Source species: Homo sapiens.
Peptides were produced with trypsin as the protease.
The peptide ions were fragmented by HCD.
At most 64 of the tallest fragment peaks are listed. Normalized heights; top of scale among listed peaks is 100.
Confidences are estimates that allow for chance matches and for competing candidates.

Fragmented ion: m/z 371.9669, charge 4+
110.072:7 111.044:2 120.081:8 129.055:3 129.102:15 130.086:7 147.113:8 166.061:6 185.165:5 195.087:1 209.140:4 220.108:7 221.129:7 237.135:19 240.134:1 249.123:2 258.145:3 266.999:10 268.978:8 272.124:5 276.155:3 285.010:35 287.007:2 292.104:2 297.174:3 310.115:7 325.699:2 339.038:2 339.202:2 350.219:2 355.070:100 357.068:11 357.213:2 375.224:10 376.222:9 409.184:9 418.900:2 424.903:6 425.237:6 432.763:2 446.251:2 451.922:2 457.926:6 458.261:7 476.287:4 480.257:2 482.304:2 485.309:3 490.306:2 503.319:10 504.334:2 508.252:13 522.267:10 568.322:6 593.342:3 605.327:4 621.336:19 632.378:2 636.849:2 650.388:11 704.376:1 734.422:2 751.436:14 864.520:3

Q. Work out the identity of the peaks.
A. 147.113 = y1, 276.155 = y2, 375.224 = y3, 503.319 = y4, 650.388 = y5, 325.699 = y5^2+, 751.436 = y6, 376.222 = y6^2+, 864.520 = y7, 432.763 = y7^2+, 568.322 = y10^2+, 636.849 = y11^2+, 424.903 = y11^3+, 457.926 = y12^3+, 350.219 = b3, 522.267 = b5, 621.336 = b6, 734.422 = b7, 129.102 = y1-H2O, 130.086 = y1-NH3, 258.145 = y2-H2O, 357.213 = y3-H2O, 485.309 = y4-H2O, 632.378 = y5-H2O, 185.165 = a2, 593.342 = a6, 272.124 = int. GDV, 310.115 = int. HGD, 409.184 = int. VHGD, 476.287 = int. TFKV, 490.306 = int. LTFK, 110.072 = imm(H), 120.081 = imm(F), 425.237 = y11^3+ isotope, 458.261 = y12^3+ isotope

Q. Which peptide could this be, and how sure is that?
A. IVHGDVLTFKVEK [secure]

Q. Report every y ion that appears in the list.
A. y1, y2, y3, y4, y5, y6, y7, y10, y11 and y12.

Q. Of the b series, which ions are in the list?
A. b3, b5, b6 and b7.